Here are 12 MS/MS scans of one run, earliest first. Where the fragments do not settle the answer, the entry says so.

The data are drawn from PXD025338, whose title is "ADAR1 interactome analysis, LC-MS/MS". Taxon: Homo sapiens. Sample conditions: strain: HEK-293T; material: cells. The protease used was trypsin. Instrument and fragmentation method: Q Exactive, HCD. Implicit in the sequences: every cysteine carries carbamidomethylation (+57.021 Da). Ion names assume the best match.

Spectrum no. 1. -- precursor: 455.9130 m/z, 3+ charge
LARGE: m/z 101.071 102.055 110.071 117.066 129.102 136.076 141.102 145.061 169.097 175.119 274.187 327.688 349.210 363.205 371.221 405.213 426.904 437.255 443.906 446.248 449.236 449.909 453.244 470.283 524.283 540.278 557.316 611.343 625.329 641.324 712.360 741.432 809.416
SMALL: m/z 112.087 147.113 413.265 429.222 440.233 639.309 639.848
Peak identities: -
Proposed sequence: no confident match

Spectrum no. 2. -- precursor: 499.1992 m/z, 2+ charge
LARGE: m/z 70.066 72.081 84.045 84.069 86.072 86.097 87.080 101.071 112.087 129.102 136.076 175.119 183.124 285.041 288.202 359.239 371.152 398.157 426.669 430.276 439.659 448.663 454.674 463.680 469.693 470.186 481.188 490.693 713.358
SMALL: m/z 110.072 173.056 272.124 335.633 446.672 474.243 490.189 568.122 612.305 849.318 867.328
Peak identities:
mz,ion
175.119,y1
288.202,y2
359.239,y3
430.276,y4
568.122,b5
101.071,a1
490.189,precursor-H2O(2+)
272.124,internal EAA
84.045,imm E-H2O
86.097,imm L/I
112.087,imm R-NH3
Proposed sequence: QEAADAALR with an iron(III) ion in place of three protons (+52.911 Da) (unlocalised)
Confidence: 90%
Taxon: Homo sapiens

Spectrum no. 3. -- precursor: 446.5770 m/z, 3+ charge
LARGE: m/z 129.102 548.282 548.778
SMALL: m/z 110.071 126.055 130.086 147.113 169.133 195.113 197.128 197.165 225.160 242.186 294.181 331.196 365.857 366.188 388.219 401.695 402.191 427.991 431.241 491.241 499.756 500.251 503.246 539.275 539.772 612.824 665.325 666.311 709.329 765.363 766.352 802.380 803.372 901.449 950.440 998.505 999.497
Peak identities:
mz,ion
147.113,y1
331.196,y3
388.219,y4
503.246,y5
666.311,y6
803.372,y7
402.191,y7(2+)
999.497,y9
500.251,y9(2+)
548.778,y10(2+)
366.188,y10(3+)
612.824,y11(2+)
242.186,b2
129.102,y1-H2O
130.086,y1-NH3
491.241,y9-H2O(2+)
539.772,y10-H2O(2+)
225.160,b2-NH3
294.181,internal PPV
431.241,internal PPVH
709.329,internal PPVHYN(deam)
110.071,imm H
Proposed sequence: LKPPVHYN(deam)GPSK
Confidence: 98%
Mods: deamidation on N8
Formula: C62H96N16O17
Precursor error: -3.6 ppm
Bond coverage: 9 of 11
Taxon: Homo sapiens
Order not shown by the fragments: P4-V5, P10-S11

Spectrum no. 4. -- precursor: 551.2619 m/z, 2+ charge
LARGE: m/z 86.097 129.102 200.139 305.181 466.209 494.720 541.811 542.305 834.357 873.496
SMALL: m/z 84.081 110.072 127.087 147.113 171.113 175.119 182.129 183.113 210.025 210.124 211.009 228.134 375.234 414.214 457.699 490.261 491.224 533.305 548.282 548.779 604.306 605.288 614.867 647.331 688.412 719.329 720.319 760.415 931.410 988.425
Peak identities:
mz,ion
175.119,y1
375.234,y3
490.261,y4
605.288,y5
720.319,y6
834.357,y7
931.410,y8
466.209,y8(2+)
988.425,y9
494.720,y9(2+)
171.113,b2
457.699,y8-NH3(2+)
86.097,imm L/I
Proposed sequence: LGPNDN(deam)DTVR
Confidence: 55%
Lower-ranked matches: LGPN(deam)DNDTVR (prob. 40%)
Localization is not certain.
Taxon: Homo sapiens

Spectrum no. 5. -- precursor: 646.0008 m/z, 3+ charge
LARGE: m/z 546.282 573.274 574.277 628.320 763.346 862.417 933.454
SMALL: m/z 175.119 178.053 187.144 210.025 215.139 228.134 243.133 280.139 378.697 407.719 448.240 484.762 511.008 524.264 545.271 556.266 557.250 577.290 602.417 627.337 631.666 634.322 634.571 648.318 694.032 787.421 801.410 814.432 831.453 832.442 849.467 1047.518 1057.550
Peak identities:
mz,ion
448.240,y4
648.318,y6
763.346,y7
862.417,y8
933.454,y9
215.139,b2
832.442,b8
280.139,y5-H2O(2+)
814.432,b8-H2O
407.719,b8-H2O(2+)
1057.550,b10-NH3
187.144,a2
Proposed sequence: TLKGETTTK(carb)AVDAETAEK
Confidence: 40%

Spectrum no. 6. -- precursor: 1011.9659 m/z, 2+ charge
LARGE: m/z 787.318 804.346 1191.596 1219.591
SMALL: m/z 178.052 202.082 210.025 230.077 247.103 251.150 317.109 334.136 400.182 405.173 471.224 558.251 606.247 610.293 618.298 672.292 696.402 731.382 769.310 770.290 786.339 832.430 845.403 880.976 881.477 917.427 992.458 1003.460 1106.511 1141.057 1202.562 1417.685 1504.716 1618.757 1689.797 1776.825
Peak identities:
mz,ion
247.103,y2
334.136,y3
405.173,y4
606.247,y6
804.346,y8
917.427,y9
618.298,b5
731.382,b6
832.430,b7
992.458,b8
1106.511,b9
1219.591,b10
610.293,b10(2+)
1417.685,b12
1504.716,b13
1618.757,b14
1689.797,b15
845.403,b15(2+)
1776.825,b16
230.077,y2-NH3
317.109,y3-NH3
786.339,y8-H2O
787.318,y8-NH3
1202.562,b10-NH3
1191.596,a10
1003.460,precursor-NH3(2+)
202.082,internal SN
400.182,internal PTSN
558.251,internal PTSNAS
Proposed sequence: RNAEFLTCNIPTSNASNN
Confidence: 99%
Mods: only the fixed ones
Formula: C82H131N27O31S
Precursor error: -2.6 ppm
Bond coverage: 11 of 17
Taxon: Homo sapiens
Order not shown by the fragments: R1-F5, P11-T12

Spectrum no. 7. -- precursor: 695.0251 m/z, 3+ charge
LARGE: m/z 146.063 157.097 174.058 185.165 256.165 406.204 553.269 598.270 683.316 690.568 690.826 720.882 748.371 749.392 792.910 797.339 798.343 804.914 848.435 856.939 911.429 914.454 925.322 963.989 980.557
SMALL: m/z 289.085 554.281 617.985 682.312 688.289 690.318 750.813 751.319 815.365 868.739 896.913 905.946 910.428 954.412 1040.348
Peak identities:
mz,ion
980.557,y8
720.882,y12(2+)
749.392,y13(2+)
792.910,y14(2+)
856.939,y15(2+)
914.454,y16(2+)
963.989,y17(2+)
157.097,b1
256.165,b2
848.435,y15-NH3(2+)
905.946,y16-NH3(2+)
Proposed sequence: (carb)-LVDQSGPPHEPKFVYQAK
Confidence: 30%

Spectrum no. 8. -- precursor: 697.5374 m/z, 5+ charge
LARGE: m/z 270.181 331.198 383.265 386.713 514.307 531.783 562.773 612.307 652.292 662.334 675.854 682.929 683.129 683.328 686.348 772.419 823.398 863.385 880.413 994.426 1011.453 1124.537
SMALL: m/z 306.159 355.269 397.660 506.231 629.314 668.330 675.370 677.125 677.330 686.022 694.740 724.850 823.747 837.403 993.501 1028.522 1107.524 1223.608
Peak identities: -
Proposed sequence: not identified

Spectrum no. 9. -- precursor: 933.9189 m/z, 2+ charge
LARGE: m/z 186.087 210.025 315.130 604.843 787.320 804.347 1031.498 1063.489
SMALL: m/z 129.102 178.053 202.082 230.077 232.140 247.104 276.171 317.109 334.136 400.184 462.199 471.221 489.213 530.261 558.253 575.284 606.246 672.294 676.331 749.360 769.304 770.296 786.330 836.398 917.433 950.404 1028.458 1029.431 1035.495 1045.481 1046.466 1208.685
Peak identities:
mz,ion
247.104,y2
334.136,y3
606.246,y6
804.347,y8
917.433,y9
186.087,b2
315.130,b3
462.199,b4
575.284,b5
676.331,b6
950.404,b8
1063.489,b9
230.077,y2-NH3
317.109,y3-NH3
787.320,y8-NH3
558.253,b5-NH3
1045.481,b9-H2O
1046.466,b9-NH3
1035.495,a9
202.082,internal SN
400.184,internal PTSN
471.221,internal PTSNA
489.213,internal LTCN
Proposed sequence: NAEFLTCNIPTSNASNN
Confidence: 99%
Mods: only the fixed ones
Formula: C76H119N23O30S
Precursor error: +1.0 ppm
Bond coverage: 10 of 16
Taxon: Homo sapiens
Order not shown by the fragments: N1-A2, C7-N8, P10-T11, S12-A14

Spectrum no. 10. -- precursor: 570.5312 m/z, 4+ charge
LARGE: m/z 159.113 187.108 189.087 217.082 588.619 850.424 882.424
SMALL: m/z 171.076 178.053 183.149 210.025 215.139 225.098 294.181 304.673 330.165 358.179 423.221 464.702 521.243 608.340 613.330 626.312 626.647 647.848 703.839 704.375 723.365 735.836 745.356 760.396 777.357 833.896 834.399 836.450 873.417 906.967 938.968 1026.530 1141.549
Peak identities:
mz,ion
294.181,y2
777.357,y12(2+)
833.896,y13(2+)
882.424,y14(2+)
588.619,y14(3+)
938.968,y15(2+)
626.312,y15(3+)
187.108,b2
873.417,y14-H2O(2+)
159.113,a2
189.087,internal SE-CO
217.082,internal SE
330.165,internal SEL
626.647,y15(3+) M+1
834.399,y13(2+) M+1
Proposed sequence: SVSELPIVHRDWLNGKTFK and an iron(III) ion in place of three protons (+52.911 Da), position not fixed by the fragments
Confidence: 40%

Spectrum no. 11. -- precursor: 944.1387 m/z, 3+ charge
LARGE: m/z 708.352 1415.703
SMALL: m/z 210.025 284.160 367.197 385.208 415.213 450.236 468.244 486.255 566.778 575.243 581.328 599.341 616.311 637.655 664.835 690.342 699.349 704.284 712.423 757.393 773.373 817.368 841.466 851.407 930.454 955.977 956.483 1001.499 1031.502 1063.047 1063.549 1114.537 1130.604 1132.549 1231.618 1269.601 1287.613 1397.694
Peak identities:
mz,ion
851.407,y16(2+)
385.208,b4
1415.703,b13
708.352,b13(2+)
1114.537,y11-NH3
367.197,b4-H2O
1397.694,b13-H2O
699.349,b13-H2O(2+)
1063.047,b19-H2O(2+)
1063.549,b19-H2O(2+) M+1
Proposed sequence: SIPSEKLMIETDAPWCGVKSTHAGSK picked at isotope +1
Confidence: 25%

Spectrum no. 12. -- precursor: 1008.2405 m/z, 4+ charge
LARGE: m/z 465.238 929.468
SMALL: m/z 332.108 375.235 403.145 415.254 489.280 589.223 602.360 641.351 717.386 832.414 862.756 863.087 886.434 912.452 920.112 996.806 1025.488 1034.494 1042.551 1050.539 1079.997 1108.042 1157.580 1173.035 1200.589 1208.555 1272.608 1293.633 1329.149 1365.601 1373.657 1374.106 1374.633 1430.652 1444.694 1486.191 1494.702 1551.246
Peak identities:
mz,ion
375.235,y3
489.280,y4
602.360,y5
717.386,y6
832.414,y7
929.468,y8
465.238,y8(2+)
1042.551,y9
1157.580,y10
1272.608,y11
1373.657,y12
1444.694,y13
1050.539,b19(2+)
1108.042,b20(2+)
1200.589,b22(2+)
1293.633,b23(2+)
862.756,b23(3+)
1329.149,b24(2+)
886.434,b24(3+)
920.112,b25(3+)
1494.702,b27(2+)
996.806,b27(3+)
1551.246,b28(2+)
1034.494,b28(3+)
912.452,y8-NH3
1486.191,b27-NH3(2+)
332.108,internal TDD
403.145,internal ATDD
863.087,b23(3+) M+1
Proposed sequence: LKPPVHYNGPSKAGYVDFEN(deam)GQWATDDIPDDLNSIR
Confidence: 60%
Lower-ranked matches: LKPPVHYN(deam)GPSKAGYVDFENGQWATDDIPDDLNSIR (prob. 20%)
Localization is not certain.